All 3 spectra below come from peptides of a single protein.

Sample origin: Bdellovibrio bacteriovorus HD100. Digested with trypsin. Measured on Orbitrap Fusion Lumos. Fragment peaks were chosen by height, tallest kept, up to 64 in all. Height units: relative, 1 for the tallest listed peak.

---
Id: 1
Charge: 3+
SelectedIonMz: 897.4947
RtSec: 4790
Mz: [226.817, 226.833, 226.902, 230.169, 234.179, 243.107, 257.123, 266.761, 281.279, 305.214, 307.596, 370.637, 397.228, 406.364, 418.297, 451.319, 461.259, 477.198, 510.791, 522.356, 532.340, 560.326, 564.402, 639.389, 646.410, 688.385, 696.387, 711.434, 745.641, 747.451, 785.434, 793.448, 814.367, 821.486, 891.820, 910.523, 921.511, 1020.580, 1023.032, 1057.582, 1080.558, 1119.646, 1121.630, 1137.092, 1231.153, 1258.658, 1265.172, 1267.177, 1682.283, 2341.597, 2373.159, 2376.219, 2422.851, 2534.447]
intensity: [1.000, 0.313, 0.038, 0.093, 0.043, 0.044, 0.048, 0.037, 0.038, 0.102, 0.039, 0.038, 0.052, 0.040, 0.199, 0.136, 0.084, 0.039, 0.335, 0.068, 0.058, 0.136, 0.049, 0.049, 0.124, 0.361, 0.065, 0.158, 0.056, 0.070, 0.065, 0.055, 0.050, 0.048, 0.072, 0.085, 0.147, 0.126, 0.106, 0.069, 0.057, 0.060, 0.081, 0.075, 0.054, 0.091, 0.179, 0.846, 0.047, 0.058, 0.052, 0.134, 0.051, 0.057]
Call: [TMTpro]-ILDTYFIEGGRPANQPYK[TMTpro]
Conf.: secure, 99%
Peak annotations:
tag ion: 305.214
b(1): 418.297
y(1): 451.319
b(3): 646.410
y(10)++: 696.387
y(3): 711.434
b(4): 747.451
b(11)++: 785.434
y(4)-H2O: 821.486
precursor-NH3+++: 891.820
b(5): 910.523
y(15)++: 1023.032
b(6): 1057.582
y(16)++: 1080.558
y(7): 1121.630
y(17)++: 1137.092

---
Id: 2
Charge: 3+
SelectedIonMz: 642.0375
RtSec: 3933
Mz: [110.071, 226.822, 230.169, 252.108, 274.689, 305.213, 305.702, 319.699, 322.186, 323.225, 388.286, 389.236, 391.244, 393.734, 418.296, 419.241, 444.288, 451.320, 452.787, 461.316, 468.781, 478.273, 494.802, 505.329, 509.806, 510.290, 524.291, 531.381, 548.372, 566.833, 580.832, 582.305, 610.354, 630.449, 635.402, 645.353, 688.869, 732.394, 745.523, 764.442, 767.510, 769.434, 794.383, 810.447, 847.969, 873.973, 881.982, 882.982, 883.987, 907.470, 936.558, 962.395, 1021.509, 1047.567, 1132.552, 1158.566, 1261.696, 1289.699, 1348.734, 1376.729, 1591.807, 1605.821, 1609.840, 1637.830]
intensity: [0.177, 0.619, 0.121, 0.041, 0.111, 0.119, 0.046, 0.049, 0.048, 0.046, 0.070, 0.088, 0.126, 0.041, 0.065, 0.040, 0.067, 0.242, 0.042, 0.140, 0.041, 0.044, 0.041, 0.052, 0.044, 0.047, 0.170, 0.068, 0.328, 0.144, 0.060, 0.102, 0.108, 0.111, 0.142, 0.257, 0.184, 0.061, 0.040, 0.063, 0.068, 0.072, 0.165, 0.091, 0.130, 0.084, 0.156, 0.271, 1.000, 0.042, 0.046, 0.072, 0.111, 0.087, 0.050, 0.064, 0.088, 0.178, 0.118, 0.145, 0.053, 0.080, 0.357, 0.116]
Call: [TMTpro]-RPPMFNLESPK[TMTpro]
Conf.: secure, 99%
Peak annotations:
y(2)++: 274.689
tag ion: 305.213
b(3)-NH3++: 319.699
b(4)++: 393.734
y(1): 451.320
b(1): 461.316
b(6)++: 524.291
y(2): 548.372
b(7)++: 580.832
y(3): 635.402
b(8)++: 645.353
b(9)++: 688.869
y(10)++: 732.394
y(4): 764.442
b(4)-NH3: 769.434
b(6): 1047.567
a(8): 1261.696
b(8): 1289.699
y(9)-H2O: 1348.734
b(9): 1376.729

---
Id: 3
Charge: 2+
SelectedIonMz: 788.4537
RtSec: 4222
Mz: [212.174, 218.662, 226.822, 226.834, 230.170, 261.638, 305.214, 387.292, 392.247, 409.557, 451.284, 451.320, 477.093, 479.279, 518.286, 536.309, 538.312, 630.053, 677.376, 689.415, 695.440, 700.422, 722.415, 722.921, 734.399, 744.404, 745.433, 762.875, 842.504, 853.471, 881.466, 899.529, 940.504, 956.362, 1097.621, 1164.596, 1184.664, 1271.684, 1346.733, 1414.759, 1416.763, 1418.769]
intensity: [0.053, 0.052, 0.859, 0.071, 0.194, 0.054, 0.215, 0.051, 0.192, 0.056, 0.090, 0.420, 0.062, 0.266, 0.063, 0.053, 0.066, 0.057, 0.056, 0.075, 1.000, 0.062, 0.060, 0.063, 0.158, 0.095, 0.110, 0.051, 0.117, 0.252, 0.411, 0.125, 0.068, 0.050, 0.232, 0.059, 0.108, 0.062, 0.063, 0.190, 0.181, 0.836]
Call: [TMTpro]-SSPTGFPFK[TMTpro]
Conf.: secure, 99%
Peak annotations:
tag ion: 305.214
b(1): 392.247
a(2): 451.284
y(1): 451.320
b(2): 479.279
b(4): 677.376
y(3): 695.440
b(5): 734.399
y(4): 842.504
a(6): 853.471
b(6): 881.466
y(5): 899.529
y(7): 1097.621
y(8): 1184.664

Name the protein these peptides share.
Putative 2-nitropropane dioxygenase (Bd1705, Q6MMD1).

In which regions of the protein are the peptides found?
ILDTYFIEGGRPANQPYK (73-90), RPPMFNLESPK (91-101), SSPTGFPFK (348-356).

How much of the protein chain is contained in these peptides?
Together they cover 38 out of 492 residues (8%).